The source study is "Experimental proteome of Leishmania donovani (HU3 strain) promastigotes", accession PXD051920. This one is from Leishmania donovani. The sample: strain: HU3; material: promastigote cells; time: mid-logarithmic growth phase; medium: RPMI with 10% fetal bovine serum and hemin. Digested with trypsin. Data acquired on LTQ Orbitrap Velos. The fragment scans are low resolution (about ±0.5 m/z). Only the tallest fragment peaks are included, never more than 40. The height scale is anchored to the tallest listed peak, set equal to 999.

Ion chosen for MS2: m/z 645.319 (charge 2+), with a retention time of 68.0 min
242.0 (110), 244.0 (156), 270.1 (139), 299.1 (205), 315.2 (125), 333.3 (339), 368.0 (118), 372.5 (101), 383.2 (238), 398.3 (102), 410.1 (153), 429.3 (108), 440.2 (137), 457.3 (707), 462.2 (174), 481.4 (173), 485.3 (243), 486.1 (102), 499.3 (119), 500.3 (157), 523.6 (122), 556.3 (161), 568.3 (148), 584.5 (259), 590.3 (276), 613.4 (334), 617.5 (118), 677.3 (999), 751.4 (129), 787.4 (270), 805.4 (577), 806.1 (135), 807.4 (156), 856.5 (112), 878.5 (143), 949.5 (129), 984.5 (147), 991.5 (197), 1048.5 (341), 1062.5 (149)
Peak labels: [(333.3, "y3+ +SAR"), (590.3, "y5+ +EQ"), (677.3, "y6+ +S"), (805.4, "y7+ +Q"), (991.5, "y8+ +W"), (1048.5, "y9+ +G"), (242.0, "b3+ +GLA"), (299.1, "b4+ +G"), (485.3, "b5+ +W"), (613.4, "b6+ +Q"), (315.2, "y3-H2O+"), (787.4, "y7-H2O+"), (457.3, "a5+")]
Candidates:
1. GLAGWQSEQSAR (very strong, 99%)
Cleavages seen: 6 of 11 | Observed mass: 1288.623 Da